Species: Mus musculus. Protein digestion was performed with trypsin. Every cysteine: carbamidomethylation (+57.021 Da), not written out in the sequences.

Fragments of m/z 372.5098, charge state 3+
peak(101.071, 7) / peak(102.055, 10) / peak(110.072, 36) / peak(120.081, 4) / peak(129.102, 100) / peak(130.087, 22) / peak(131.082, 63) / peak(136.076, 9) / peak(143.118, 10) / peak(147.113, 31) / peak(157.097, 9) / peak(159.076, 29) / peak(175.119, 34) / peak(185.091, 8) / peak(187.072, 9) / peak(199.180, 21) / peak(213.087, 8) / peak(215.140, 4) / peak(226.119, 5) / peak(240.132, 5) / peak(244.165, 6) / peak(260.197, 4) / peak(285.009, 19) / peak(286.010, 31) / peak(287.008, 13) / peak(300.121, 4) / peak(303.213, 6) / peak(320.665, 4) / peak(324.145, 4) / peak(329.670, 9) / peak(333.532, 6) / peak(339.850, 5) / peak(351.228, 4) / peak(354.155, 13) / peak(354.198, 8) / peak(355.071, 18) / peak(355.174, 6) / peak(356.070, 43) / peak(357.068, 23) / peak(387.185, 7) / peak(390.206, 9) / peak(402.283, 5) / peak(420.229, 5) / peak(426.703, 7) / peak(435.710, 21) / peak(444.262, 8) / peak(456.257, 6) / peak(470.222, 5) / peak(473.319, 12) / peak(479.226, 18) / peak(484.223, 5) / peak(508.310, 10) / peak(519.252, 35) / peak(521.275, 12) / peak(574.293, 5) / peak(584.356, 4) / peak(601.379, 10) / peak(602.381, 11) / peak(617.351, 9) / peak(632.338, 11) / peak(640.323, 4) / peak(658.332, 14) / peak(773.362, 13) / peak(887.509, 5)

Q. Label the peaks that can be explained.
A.
129.102	y1-H2O
131.082	a2
110.072	imm H
147.113	y1
159.076	b2
130.087	y1-NH3
435.710	y7 2+
479.226	y8 2+
658.332	y5
773.362	y6
521.275	y4
329.670	y5 2+
426.703	y7-H2O 2+
387.185	y6 2+
420.229	y3
470.222	y8-H2O 2+
260.197	y2
320.665	y5-H2O 2+
300.121	int SPD
640.323	y5-H2O

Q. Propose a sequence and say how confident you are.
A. SASPDHTCIK (prob. 99%)

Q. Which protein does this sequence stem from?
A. Acyl-coenzyme A synthetase ACSM1, mitochondrial (Acsm1, Q91VA0), residues 201 to 210.

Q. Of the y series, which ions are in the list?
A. y1, y2, y3, y4, y5, y6, y7 and y8.

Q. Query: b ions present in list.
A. b2.